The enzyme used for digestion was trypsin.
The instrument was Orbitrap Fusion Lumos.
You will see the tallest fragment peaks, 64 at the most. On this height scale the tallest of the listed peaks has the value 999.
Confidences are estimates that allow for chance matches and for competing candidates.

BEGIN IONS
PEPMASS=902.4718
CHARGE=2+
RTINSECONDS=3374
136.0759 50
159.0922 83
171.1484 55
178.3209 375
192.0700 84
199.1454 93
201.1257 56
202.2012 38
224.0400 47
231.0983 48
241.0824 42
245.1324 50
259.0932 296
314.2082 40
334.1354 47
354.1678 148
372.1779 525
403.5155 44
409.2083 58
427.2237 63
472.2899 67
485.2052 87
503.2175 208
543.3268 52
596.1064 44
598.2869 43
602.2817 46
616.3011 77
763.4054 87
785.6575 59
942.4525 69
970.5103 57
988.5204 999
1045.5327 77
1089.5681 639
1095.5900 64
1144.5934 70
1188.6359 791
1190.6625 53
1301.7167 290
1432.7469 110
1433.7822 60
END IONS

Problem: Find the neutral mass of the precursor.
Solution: Using (m/z − 1.00728) × 2, the mass is 1802.929 Da.

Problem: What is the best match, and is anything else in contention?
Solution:
* EELMIVTPQGYAPVTR (99%)

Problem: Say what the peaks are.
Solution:
472.2899,y4
543.3268,y5
763.4054,y7
988.5204,y9
1089.5681,y10
1188.6359,y11
1301.7167,y12
1432.7469,y13
259.0932,b2
372.1779,b3
503.2175,b4
616.3011,b5
970.5103,y9-H2O
241.0824,b2-H2O
354.1678,b3-H2O
485.2052,b4-H2O
598.2869,b5-H2O
231.0983,a2
245.1324,internal-LM
314.2082,internal-IVT
136.0759,Imm-Y

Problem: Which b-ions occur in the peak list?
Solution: b2, b3, b4 and b5.

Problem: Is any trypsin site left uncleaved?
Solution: None present.

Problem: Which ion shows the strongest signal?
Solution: For m/z 988.5204, the assignment is y9: the last 9 residues (PQGYAPVTR), charge 1+.